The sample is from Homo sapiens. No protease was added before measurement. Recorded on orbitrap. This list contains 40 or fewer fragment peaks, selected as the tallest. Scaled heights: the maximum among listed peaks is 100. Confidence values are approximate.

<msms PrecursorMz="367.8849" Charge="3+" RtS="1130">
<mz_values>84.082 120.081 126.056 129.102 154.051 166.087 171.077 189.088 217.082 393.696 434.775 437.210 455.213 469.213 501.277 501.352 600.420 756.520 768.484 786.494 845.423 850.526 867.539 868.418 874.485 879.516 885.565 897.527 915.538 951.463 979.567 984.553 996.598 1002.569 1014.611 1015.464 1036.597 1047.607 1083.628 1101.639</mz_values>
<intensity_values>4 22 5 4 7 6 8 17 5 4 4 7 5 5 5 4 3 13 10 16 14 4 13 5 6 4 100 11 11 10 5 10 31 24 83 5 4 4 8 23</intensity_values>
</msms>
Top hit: SEERVVRKV (prob. 99%)
Precursor mass error: +2.4 ppm
Explained intensity: 56%
Protein: Protein Jumonji (JARID2, Q92833)
Protein positions: 24-32
Organism: Homo sapiens
Residues whose order the peaks leave open: V6-K8
Assigned peaks:
501.352 y4
600.420 y5
756.520 y6
885.565 y7
1014.611 y8
217.082 b2
984.553 b8
434.775 y7-17(2+)
996.598 y8-18
189.088 a2
1101.639 parent
84.082 imm. K-17